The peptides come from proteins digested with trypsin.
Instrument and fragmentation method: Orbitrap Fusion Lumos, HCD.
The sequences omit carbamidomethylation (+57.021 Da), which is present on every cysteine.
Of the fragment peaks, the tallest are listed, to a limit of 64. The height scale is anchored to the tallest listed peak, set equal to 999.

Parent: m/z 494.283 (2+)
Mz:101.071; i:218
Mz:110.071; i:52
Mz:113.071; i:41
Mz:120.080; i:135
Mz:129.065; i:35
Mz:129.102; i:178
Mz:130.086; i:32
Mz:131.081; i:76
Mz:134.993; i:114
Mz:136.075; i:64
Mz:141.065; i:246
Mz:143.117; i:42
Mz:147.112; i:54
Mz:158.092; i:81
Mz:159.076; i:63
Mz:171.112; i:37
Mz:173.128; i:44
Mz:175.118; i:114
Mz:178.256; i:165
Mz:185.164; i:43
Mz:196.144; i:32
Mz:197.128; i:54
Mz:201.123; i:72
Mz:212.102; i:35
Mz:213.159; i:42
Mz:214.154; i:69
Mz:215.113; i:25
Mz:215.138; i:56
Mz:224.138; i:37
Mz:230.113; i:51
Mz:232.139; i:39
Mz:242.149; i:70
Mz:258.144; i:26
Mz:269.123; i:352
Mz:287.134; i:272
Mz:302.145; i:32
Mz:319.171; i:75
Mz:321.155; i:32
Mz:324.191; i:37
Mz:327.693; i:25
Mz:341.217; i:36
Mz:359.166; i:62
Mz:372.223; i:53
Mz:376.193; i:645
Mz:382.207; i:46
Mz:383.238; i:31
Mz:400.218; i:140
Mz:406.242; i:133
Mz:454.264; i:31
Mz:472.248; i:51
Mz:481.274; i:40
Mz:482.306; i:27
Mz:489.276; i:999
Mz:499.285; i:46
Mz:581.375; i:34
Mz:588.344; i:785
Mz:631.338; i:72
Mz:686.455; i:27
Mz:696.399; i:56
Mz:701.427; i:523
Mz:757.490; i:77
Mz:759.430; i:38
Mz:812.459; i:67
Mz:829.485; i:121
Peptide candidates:
1. GTQLVLGSGR (99%)
PTMs: none
Elemental formula: C41H74N14O14
Monoisotopic mass: 986.5509 Da
Share of listed intensity explained: 78%
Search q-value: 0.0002
Observed mass: 986.551 Da
Ions assigned: y5 = 489.276; y6 = 588.344; y4 = 376.193; y7 = 701.427; b3-H2O = 269.123; b3 = 287.134; b2-H2O = 141.065; immonium Q = 101.071; b4 = 400.218; y8-H2O++ = 406.242; y8 = 829.485; y1 = 175.118; y1-NH3 = 158.092; a2 = 131.081; y3 = 319.171; int(QL) = 242.149; int(QL-CO) = 214.154; y8-NH3 = 812.459; b2 = 159.076; y4-NH3 = 359.166; a4 = 372.223; y5-NH3 = 472.248; int(TQ) = 230.113; b5 = 499.285; b4-H2O = 382.207; int(LV-CO) = 185.164; int(LV) = 213.159; int(LG-CO) = 143.117; b5-H2O = 481.274; y2 = 232.139; int(LG) = 171.112; int(QLV) = 341.217; int(TQ-H2O) = 212.102; y3-NH3 = 302.145; int(LGS) = 258.144; y2-NH3 = 215.113